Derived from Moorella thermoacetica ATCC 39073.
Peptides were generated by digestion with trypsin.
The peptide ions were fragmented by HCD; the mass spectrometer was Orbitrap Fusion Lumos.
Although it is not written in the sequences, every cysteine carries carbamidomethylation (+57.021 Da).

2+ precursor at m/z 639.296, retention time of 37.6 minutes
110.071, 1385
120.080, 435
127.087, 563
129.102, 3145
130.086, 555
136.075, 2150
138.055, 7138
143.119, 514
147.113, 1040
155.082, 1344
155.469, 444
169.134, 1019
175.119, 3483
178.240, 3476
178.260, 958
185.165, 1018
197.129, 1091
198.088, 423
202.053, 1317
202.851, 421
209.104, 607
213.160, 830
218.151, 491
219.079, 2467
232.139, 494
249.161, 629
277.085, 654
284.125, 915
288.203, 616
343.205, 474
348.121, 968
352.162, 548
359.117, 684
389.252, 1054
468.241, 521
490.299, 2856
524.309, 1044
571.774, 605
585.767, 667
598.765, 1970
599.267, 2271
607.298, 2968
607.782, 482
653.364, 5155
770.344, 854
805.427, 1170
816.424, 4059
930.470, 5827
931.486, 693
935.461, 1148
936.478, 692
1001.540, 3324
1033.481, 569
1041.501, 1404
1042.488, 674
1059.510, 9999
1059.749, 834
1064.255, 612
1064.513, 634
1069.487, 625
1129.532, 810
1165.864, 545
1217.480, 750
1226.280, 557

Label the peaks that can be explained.
1059.510 [y8], 930.470 [y7], 653.364 [y5], 816.424 [y6], 175.119 [y1], 607.298 [precursor-CH4SO^2+], 490.299 [y4], 219.079 [b2], 136.075 [Y immonium], 1041.501 [y8-H2O], 155.082 [b2-CH4SO], 389.252 [y3], 348.121 [b3], 284.125 [b3-CH4SO], 1042.488 [y8-NH3], 277.085 [int. M[Oxidation]E], 288.203 [y2]

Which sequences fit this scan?
AM[Oxidation]ENYYTTIR
Confidence in the match: 99%

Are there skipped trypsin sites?
No.

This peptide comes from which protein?
uroporphyrinogen-III C-methyltransferase (Moth_1248, Q2RJ27), residues 499 to 508; number of other genes with the same peptide: 1.

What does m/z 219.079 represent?
The signal at m/z 219.079 is annotated b2: the first 2 residues (AM), charge 1+.

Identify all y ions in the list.
y1, y2, y3, y4, y5, y6, y7 and y8.